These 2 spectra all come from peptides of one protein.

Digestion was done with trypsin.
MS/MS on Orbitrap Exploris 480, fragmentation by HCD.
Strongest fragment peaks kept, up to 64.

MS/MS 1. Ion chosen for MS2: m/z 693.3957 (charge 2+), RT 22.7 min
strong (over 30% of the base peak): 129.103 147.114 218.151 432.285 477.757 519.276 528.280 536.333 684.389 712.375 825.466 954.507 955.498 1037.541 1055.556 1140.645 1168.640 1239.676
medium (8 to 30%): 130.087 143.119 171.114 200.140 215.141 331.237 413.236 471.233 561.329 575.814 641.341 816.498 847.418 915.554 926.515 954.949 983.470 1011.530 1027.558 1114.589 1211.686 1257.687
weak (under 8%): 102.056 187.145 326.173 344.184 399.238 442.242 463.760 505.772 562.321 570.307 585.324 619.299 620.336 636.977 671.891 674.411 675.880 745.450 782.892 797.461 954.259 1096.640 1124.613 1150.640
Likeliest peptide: AGADRVAALETLAK 0.99
Ion assignments:
102.056 → imm(E)
129.103 → y1-H2O
130.087 → y1-NH3
143.119 → internal VA-CO
147.114 → y1
171.114 → internal VA
187.145 → internal TL-CO
200.140 → y2-H2O
215.141 → internal TL
218.151 → y2
326.173 → internal LET-H2O
331.237 → y3
344.184 → internal LET
413.236 → b9++
432.285 → y4
442.242 → internal ADRV
471.233 → b5
477.757 → b10++
519.276 → b11-H2O++
528.280 → b11++
536.333 → y10++
561.329 → y5
570.307 → b6
575.814 → b12-H2O++
620.336 → b13++
641.341 → b7
674.411 → y6
684.389 → p-H2O++
712.375 → b8
745.450 → y7
825.466 → b9
915.554 → y9
926.515 → a10
954.507 → b10
1027.558 → a11
1037.541 → b11-H2O
1055.556 → b11
1140.645 → a12
1150.640 → b12-H2O
1168.640 → b12
1211.686 → a13
1239.676 → b13

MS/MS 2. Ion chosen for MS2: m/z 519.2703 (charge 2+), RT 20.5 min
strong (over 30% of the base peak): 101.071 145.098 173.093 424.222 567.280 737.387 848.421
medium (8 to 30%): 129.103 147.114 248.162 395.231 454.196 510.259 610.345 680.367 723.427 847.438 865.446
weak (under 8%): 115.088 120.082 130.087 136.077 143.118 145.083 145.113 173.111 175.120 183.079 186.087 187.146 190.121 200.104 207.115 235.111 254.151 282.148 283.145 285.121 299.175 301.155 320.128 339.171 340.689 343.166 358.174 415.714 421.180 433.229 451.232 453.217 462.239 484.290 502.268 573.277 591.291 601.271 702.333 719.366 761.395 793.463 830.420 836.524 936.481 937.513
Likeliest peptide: TAQGLGDFTK 0.99
Ion assignments:
101.071 → imm(Q)
120.082 → imm(F)
129.103 → y1-H2O
130.087 → y1-NH3
145.098 → a2
147.114 → y1
173.093 → b2
186.087 → internal QG
200.104 → internal AQ
248.162 → y2
283.145 → b3-H2O
299.175 → internal QGL
301.155 → b3
320.128 → internal GDF
340.689 → y6++
343.166 → internal GLGD
358.174 → b4
395.231 → y3
424.222 → y8-H2O++
433.229 → y8++
510.259 → y4
567.280 → y5
680.367 → y6
737.387 → y7
847.438 → y8-H2O
848.421 → y8-NH3
865.446 → y8
936.481 → y9

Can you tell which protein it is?
Ancillary SecYEG translocon subunit/Cell division coordinator CpoB TPR domain-containing protein (C3Y92_12335, A0A4P6HLB0, Solidesulfovibrio carbinolicus).

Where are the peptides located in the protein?
AGADRVAALETLAK (71-84), TAQGLGDFTK (101-110).

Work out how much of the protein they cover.
24 of 221 amino acid residues (11%).